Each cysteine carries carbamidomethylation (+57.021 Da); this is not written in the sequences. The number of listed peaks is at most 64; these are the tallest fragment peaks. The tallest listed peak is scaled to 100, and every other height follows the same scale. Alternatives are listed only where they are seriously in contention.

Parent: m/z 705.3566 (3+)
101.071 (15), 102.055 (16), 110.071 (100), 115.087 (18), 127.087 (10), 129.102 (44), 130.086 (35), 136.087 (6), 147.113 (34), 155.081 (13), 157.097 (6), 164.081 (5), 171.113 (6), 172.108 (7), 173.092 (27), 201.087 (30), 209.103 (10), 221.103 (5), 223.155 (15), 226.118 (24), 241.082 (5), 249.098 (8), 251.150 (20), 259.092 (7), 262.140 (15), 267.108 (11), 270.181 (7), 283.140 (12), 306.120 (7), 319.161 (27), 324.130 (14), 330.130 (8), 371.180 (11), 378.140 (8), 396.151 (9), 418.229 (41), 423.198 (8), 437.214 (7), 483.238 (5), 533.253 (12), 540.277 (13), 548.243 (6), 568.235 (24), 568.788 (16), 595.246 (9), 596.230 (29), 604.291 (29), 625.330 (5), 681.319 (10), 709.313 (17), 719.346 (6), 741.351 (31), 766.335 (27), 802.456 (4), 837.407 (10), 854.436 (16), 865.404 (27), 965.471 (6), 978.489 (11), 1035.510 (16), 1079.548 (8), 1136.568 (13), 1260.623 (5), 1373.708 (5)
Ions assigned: 147.113 y1 +K, 262.140 y2 +D, 319.161 y3 +G, 418.229 y4 +V, 533.253 y5 +D, 604.291 y6 +A, 741.351 y7 +H, 371.180 y7^2, 854.436 y8 +L, 1079.548 y10 +PQ, 540.277 y10^2, 1136.568 y11 +G, 568.788 y11^2, 625.330 y12^2 +L, 201.087 b2 +AE, 330.130 b3 +E, 596.230 b5 +EH, 709.313 b6 +L, 766.335 b7 +G, 865.404 b8 +V, 978.489 b9 +L, 1035.510 b10 +G, 1260.623 b12 +PQ, 1373.708 b13 +L, 129.102 y1-H2O, 130.086 y1-NH3, 837.407 y8-NH3, 965.471 y9-NH3, 483.238 y9-NH3^2, 173.092 a2, 568.235 a5, 681.319 a6, 127.087 internal-GP-CO, 155.081 internal-GP, 157.097 internal-GV, 171.113 internal-LG, 209.103 internal-HA, 223.155 internal-HL-CO, 226.118 internal-PQ, 241.082 internal-EE-H2O, 249.098 internal-EH-H2O, 251.150 internal-HL, 259.092 internal-EE, 267.108 internal-EH, 270.181 internal-LGV, 283.140 internal-GPQ, 324.130 internal-HAD, 378.140 internal-EEH-H2O, 396.151 internal-EEH, 423.198 internal-HADV, 437.214 internal-EHLG, 101.071 imm(Q), 102.055 imm(E), 110.071 imm(H)
Best candidate: AEEEHLGVLGPQLHADVGDK
How sure: 99%
Mods: none
Precursor mass error: +1.9 ppm
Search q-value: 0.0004
Source protein: Ceruloplasmin (CP, F6PQ46)
Residues: 800-819
Organism: Equus caballus
Residues the ladder does not order: A1-E2, E4-H5, P11-Q12

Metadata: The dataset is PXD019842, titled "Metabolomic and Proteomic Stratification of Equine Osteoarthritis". The sample comes from Equus caballus. Synovial fluid from horses with varying osteoarthritis severity was analysed by label-free proteomics, both native and after ProteoMiner depletion. The study aims to find protein markers that stratify osteoarthritis severity. Synovial fluid treated with hyaluronidase and filtered; native or ProteoMiner-depleted; trypsin (plus Lys-C for depleted) digestion; nanoLC Q Exactive, 60, 90 or 120 min gradients. The sample: material: synovial fluid; extract: ProteoMiner depleted. Protein cleavage by trypsin. Recorded on Q Exactive.